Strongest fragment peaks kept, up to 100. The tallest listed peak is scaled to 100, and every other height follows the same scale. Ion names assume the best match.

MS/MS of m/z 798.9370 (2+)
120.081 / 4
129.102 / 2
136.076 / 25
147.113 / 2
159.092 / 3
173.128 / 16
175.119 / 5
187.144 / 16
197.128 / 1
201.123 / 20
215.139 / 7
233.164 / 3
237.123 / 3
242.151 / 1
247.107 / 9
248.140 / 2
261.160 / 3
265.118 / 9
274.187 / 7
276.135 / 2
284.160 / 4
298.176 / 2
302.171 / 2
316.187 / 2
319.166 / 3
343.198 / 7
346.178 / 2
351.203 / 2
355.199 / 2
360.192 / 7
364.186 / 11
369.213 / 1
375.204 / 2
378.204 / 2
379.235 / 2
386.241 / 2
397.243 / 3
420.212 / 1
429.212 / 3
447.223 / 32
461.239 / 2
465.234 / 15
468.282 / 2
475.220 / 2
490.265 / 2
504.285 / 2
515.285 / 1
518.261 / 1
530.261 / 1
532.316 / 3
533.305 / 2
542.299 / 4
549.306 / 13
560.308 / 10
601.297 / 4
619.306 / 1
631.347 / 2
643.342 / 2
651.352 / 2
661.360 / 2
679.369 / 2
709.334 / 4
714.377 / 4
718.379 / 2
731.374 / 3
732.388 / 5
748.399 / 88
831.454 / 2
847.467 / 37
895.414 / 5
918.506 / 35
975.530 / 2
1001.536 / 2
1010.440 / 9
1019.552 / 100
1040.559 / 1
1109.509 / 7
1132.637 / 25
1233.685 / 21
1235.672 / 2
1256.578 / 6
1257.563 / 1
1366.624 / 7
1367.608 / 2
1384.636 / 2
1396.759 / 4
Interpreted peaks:
- y1 +R, 175.119
- y2 +V, 274.187
- y5 +FTE, 651.352
- y6 +P, 748.399
- y7 +V, 847.467
- y8 +A, 918.506
- y9 +T, 1019.552
- y10 +I, 1132.637
- y11 +T, 1233.685
- y12 +Y, 1396.759
- b2 +SL, 201.123
- b3 +Y, 364.186
- b4 +T, 465.234
- b6 +IT, 679.369
- y6-NH3, 731.374
- y9-H2O, 1001.536
- b3-H2O, 346.178
- b4-H2O, 447.223
- b5-H2O, 560.308
- b6-H2O, 661.360
- b7-H2O, 732.388
- b8-H2O, 831.454
- a2, 173.128
- internal TI-CO, 187.144
- internal VP, 197.128
- internal TI, 215.139
- internal YT-CO, 237.123
- internal YT-H2O, 247.107
- internal YT, 265.118
- internal TIT-H2O, 298.176
- internal TIT, 316.187
- internal LYT-H2O, 360.192
- internal TAVP, 369.213
- internal LYT, 378.204
- internal PFTE, 475.220
- imm(F), 120.081
- imm(Y), 136.076
Candidate peptides:
#1 SLYTITAVPFTEVR	99%
Mods: none
Theoretical neutral mass: 1595.8559 Da
Precursor mass error: +2.2 ppm
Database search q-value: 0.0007
Neutral mass: 1595.859 Da
Order taken from the database: S1-L2, F10-E12

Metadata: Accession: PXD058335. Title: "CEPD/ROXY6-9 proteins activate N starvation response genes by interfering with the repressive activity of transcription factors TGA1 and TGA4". Taxonomy: Arabidopsis thaliana. Sample conditions: strain: Col-0; material: root; treatment: biotin 150 µM, 1 h; extract: streptavidin pull-down of biotinylated proteins. Cleavage enzyme: trypsin. MS/MS acquired on Q Exactive HF. Fragment peaks have been charge-reduced to 1+ wherever their charge could be determined.